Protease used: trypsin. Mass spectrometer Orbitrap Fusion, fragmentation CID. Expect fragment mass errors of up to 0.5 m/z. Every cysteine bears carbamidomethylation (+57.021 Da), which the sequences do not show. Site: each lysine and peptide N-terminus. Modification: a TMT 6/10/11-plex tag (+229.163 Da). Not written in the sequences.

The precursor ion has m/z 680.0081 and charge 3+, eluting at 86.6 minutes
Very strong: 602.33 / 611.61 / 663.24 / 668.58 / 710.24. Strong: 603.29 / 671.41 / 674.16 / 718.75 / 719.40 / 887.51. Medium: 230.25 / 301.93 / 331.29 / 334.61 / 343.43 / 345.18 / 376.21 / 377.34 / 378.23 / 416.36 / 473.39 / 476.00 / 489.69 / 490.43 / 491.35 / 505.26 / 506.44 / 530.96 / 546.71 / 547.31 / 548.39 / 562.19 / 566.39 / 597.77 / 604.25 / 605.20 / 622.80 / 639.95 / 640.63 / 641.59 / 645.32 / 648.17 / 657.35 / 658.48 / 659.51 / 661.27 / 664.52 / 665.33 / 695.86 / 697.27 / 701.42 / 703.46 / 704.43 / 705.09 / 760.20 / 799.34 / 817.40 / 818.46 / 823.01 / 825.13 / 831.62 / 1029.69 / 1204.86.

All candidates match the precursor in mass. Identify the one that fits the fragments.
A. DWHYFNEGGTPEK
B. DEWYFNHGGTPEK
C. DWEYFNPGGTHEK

A: DWHYFNEGGTPEK. Count the b and y ions that match: 20 for A, 14 for B and 6 for C.

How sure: 99%
Fragment ions: 602.33 (y3); 710.24 (b10-H2O++ or b10-NH3++); 668.58 (b9++); 611.61 (b7++); 718.75 (b10++); 603.29 (y3 M+1); 674.16 (precursor-H2O+++); 376.21 (y1); 639.95 (b8++); 301.93 (y3++); 546.71 (b6++); 416.36 (b4++); 817.40 (y6); 831.62 (b12++ or b4); 489.69 (b5++); 703.46 (y4); 530.96 (y8++); 345.18 (b1); 505.26 (y2); 334.61 (b3++)